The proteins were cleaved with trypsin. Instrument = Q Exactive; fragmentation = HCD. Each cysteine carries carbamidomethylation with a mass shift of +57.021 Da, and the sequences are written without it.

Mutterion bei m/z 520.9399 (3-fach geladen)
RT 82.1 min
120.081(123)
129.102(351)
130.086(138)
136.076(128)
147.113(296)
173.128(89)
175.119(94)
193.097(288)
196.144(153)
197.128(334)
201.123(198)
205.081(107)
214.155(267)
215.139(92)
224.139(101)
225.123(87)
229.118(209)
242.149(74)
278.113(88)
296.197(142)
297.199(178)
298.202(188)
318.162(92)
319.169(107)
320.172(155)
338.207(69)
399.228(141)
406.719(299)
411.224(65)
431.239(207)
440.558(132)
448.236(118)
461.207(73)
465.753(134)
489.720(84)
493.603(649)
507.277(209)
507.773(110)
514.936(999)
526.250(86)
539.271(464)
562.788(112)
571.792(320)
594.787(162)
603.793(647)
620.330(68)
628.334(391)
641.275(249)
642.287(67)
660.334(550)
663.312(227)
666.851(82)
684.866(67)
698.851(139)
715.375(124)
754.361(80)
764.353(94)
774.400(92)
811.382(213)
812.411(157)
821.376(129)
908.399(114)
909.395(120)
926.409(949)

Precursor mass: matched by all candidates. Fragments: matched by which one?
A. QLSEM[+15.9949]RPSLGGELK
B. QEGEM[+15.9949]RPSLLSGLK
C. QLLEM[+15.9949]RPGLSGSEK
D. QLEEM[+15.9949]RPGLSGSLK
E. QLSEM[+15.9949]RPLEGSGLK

C. Compare the matched b and y ions: 3 for A, 1 for B, 8 for C, 3 for D and 3 for E.

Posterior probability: 99%
Explained peaks: [(129.102, "y1-H2O+"), (130.086, "y1-NH3+"), (147.113, "y1+"), (214.155, "a2+"), (224.139, "b2-H2O+"), (225.123, "b2-NH3+"), (242.149, "b2+"), (338.207, "b3-NH3+"), (440.558, "y12+++"), (465.753, "y9++"), (514.936, "precursor-H2O+++"), (539.271, "y10++"), (562.788, "b10-NH3++"), (571.792, "y11-CH4SO++"), (594.787, "y11-H2O++"), (603.793, "y11++"), (620.330, "y6+"), (628.334, "y12-CH4SO++"), (660.334, "y12++"), (698.851, "b13-H2O++"), (774.400, "y8+")]